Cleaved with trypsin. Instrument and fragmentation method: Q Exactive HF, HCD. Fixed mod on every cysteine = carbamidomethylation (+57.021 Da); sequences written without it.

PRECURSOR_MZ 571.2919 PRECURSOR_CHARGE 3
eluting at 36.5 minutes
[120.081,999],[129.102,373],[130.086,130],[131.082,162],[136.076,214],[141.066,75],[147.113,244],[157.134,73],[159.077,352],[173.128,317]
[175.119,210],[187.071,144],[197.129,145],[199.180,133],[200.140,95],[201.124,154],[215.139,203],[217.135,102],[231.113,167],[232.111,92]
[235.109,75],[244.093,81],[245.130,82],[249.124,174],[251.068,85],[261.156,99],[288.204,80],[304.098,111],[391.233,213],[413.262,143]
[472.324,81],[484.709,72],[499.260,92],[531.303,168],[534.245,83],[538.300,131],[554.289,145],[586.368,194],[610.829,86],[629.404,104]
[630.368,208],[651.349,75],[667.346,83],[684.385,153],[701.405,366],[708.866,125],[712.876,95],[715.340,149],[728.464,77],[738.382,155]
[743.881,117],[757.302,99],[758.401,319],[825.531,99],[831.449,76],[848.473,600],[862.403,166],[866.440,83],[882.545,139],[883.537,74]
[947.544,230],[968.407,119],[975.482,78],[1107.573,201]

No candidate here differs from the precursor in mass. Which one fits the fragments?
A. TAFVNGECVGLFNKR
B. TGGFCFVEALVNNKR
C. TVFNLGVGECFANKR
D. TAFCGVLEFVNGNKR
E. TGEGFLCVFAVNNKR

Chosen: E (TGEGFLCVFAVNNKR).

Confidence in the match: 0.99
Matched peaks:
120.081,Imm-F
848.473,y7
701.405,y6
159.077,b2
947.544,y8
175.119,y1
630.368,y5
1107.573,y9
531.303,y4
131.082,a2
684.385,y6-NH3
554.289,y9++
712.876,y12++
610.829,y10++
244.093,internal-GEG
831.449,y7-NH3
141.066,b2-H2O